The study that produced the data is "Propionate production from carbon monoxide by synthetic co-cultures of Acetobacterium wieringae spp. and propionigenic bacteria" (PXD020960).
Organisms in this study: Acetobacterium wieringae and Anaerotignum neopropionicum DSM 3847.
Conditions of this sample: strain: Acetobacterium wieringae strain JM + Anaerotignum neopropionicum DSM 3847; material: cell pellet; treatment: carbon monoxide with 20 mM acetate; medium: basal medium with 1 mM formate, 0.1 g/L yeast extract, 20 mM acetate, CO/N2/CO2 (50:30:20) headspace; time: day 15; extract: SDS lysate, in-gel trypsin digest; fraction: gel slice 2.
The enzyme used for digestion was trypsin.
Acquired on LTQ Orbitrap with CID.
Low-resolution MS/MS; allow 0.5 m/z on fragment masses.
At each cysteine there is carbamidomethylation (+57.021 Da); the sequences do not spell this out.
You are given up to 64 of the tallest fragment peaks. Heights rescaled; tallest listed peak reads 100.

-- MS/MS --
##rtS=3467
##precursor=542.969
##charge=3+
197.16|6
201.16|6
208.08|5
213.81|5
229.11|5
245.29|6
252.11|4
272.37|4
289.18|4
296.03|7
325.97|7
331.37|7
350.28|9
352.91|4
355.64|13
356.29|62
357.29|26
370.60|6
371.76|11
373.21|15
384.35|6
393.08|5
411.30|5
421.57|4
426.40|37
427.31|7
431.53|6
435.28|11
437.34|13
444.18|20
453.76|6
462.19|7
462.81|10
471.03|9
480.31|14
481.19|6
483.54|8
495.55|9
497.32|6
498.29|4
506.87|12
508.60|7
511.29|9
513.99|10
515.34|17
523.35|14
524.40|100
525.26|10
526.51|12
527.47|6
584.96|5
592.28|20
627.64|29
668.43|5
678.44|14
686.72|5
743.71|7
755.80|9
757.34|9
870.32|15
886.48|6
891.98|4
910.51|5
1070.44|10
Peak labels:
373.21	y(3)
444.18	y(4)
471.03	y(9) 2+ or b(9) 2+
592.28	b(11) 2+
627.64	b(12) 2+
678.44	b(13) 2+
757.34	y(7) or b(7)
870.32	b(8) or y(8)
1070.44	b(10)
Sequence: TPCLLTAIAELATPR (0.99)
Share of listed intensity explained: 19%
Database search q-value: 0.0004
From protein: Electron transfer flavoprotein small subunit (acrB_2, A0A136WBL4)
Neutral mass: 1625.885 Da